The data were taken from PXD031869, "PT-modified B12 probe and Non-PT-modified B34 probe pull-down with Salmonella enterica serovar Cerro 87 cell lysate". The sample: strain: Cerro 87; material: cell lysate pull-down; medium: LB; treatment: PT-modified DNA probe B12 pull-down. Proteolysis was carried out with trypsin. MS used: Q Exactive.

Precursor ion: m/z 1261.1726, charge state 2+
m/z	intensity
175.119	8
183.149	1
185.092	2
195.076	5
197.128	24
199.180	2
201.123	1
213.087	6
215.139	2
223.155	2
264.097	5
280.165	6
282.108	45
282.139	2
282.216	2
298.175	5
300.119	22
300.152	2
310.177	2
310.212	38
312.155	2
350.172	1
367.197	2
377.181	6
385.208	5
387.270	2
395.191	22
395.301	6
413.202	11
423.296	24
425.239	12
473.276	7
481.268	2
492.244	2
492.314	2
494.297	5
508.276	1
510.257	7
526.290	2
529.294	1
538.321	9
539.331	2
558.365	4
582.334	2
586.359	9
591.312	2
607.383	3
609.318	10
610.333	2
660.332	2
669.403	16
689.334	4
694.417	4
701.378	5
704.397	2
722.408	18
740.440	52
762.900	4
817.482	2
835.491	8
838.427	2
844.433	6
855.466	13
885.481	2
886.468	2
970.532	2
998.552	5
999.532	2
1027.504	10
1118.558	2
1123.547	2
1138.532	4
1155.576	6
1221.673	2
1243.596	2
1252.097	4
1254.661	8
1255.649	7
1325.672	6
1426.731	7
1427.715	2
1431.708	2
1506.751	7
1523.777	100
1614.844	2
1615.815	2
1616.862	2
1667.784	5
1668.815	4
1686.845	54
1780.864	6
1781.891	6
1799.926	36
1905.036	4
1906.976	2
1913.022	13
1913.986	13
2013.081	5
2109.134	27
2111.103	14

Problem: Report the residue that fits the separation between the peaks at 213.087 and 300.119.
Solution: The gap is 87.032, which matches serine (S), residue mass 87.032.

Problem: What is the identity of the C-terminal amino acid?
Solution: Arginine (R).

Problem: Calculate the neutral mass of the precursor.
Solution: A neutral mass of 2520.331 Da follows from (m/z − 1.00728) × 2.

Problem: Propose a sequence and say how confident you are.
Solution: DPSLPVIIYPTAVQGDDAPGQIVR (prob. 0.99)

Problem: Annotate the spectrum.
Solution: 175.119 (y1+); 387.270 (y3+); 669.403 (y6+); 740.440 (y7+); 855.466 (y8+); 1155.576 (y11+); 1325.672 (y13+); 1426.731 (y14+); 1523.777 (y15+); 1686.845 (y16+); 1799.926 (y17+); 1913.022 (y18+); 2109.134 (y20+); 213.087 (b2+); 300.119 (b3+); 413.202 (b4+); 510.257 (b5+); 609.318 (b6+); 722.408 (b7+); 835.491 (b8+); 998.552 (b9+); 1781.891 (b17+); 1506.751 (y15-NH3+); 195.076 (b2-H2O+); 282.108 (b3-H2O+); 395.191 (b4-H2O+); 492.244 (b5-H2O+); 591.312 (b6-H2O+); 704.397 (b7-H2O+); 817.482 (b8-H2O+); 185.092 (a2+); 385.208 (a4+); 694.417 (a7+); 197.128 (PV internal); 201.123 (SL internal); 280.165 (PSL-H2O internal); 298.175 (PSL internal); 310.212 (LPV internal); 423.296 (LPVI internal); 494.297 (PSLPV internal); 586.359 (PVIIY internal); 607.383 (PSLPVI internal)